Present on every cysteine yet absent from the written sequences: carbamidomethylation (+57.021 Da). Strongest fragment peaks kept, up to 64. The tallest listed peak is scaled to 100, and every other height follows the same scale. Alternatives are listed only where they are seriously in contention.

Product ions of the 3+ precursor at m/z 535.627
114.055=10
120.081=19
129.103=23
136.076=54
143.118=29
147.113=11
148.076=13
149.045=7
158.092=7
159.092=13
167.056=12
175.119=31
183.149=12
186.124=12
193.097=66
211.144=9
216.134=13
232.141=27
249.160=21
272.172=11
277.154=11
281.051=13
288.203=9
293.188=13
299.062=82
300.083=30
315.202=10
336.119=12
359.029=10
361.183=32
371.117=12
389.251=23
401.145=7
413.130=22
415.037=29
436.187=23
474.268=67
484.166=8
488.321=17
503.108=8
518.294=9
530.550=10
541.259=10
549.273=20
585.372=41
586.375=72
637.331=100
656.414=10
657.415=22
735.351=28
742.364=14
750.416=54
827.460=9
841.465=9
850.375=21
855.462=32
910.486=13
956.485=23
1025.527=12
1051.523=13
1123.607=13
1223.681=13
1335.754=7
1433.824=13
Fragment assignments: y1 +R = 175.12, y2 +G = 232.14, y3 +E = 361.18, y4 +L = 474.27, y5 +Y = 637.33, y6 +L = 750.42, b2 +SK = 216.13, b3 +V = 315.20, b9 = 855.46, y1-NH3 = 158.09, b6-NH3^2 = 277.15, a9 = 827.46, PSAN[Deamidated]GI internal = 541.26, imm. Y = 136.08
Top candidate: SKVPSAN[Deamidated]GILYLEGR, probable
PTMs: deamidation on N7
Molecular formula: C71H117N19O23
Monoisotopic mass: 1603.8570 Da
Bond coverage: 8 of 14
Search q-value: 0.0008
Precursor neutral mass: 1603.859 Da

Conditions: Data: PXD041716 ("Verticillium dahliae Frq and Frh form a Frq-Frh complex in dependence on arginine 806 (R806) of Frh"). The origin of the sample is Verticillium dahliae JR2. Sample conditions: strain: JR2; material: mycelium; medium: simulated xylem medium; time: 2 days; extract: GFP pull-down eluate. Proteins were cut into peptides with trypsin. Instrument used: Q Exactive HF. Fragments with a clear isotope pattern were recalculated as singly charged ions.